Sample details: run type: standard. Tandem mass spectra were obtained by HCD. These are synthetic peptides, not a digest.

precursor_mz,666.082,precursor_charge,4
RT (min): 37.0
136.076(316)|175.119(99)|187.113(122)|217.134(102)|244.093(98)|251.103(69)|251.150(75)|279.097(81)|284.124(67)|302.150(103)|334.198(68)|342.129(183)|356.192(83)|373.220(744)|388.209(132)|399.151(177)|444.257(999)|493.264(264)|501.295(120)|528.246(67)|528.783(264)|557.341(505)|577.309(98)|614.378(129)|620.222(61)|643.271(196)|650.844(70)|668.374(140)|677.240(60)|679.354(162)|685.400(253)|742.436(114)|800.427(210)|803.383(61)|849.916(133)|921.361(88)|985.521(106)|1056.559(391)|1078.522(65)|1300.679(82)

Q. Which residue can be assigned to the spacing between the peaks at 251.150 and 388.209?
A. The spacing of 137.059 matches histidine (H), whose residue mass is 137.059.

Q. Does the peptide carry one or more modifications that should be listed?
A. Modifications to report: none.

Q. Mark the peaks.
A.
175.12 y(1)
373.22 y(3)
187.11 y(3)++
444.26 y(4)
557.34 y(5)
685.40 y(6)
800.43 y(7)
1078.52 y(9)
803.38 y(14)++
251.15 b(2)
388.21 b(3)
501.30 b(4)
614.38 b(5)
742.44 b(6)
985.52 b(8)
493.26 b(8)++
1056.56 b(9)
528.78 b(9)++
577.31 b(10)++
1300.68 b(11)
650.84 b(11)++
679.35 b(12)++
849.92 b(15)++
356.19 y(3)-NH3
668.37 y(6)-NH3
334.20 y(6)-H2O++
244.09 internal QD
251.10 internal DY-CO
279.10 internal DY
284.12 internal DAP
302.15 internal PFG
342.13 internal PED
399.15 internal GPED
528.25 internal PFGPE
620.22 internal PEDYD
643.27 internal PFGPED
136.08 Imm-Y

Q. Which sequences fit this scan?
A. LHHILQQDAPFGPEDYDQLAPTR
Confidence: 99%

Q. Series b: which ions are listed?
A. b2, b3, b4, b5, b6, b8, b9, b10, b11, b12 and b15.